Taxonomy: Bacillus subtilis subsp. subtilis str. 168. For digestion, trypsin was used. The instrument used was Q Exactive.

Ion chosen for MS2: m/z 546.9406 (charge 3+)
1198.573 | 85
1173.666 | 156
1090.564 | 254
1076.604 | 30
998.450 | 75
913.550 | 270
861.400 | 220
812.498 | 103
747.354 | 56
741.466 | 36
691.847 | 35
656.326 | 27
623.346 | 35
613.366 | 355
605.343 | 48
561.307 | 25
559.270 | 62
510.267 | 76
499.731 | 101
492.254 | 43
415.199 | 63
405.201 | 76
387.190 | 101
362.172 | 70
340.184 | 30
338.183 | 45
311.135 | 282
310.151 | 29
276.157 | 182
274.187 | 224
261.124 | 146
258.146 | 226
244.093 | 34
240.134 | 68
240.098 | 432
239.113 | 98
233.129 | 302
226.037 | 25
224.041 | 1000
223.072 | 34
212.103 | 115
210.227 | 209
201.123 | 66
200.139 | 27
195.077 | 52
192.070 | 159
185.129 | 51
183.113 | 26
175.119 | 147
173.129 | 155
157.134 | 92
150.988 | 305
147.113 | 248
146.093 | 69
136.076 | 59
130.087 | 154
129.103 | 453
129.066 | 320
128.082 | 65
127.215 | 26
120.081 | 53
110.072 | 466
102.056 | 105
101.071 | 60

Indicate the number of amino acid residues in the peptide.
Residues: 14.

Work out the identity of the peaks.
101.07 -> a(1) | 102.06 -> immonium E | 110.07 -> immonium H | 129.10 -> y(1)-H2O | 130.09 -> y(1)-NH3 | 147.11 -> y(1) | 239.11 -> b(2)-H2O | 240.10 -> b(2)-NH3 | 258.15 -> y(2)-H2O | 276.16 -> y(2) | 310.15 -> b(3)-H2O | 311.14 -> b(3)-NH3 | 338.18 -> int SLH | 387.19 -> y(3)-H2O | 405.20 -> y(3) | 499.73 -> y(8)++ | 510.27 -> b(5)-H2O | 559.27 -> b(10)-H2O++ | 623.35 -> b(6)-H2O | 656.33 -> y(11)++ | 691.85 -> y(12)++ | 747.35 -> y(6) | 861.40 -> y(7) | 998.45 -> y(8) | 1198.57 -> y(10)

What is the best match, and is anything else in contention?
QQALSLHNENVEEK [almost certain, 99%]

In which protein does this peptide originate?
Chromosome partition protein Smc (smc, P51834), residues 364 to 377.

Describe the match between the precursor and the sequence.
The calculated m/z is 546.9409, so the error is -0.6 ppm.

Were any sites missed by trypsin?
No site was missed.

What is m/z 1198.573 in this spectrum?
m/z 1198.573: y(10), the last 10 residues (SLHNENVEEK), charge 1+.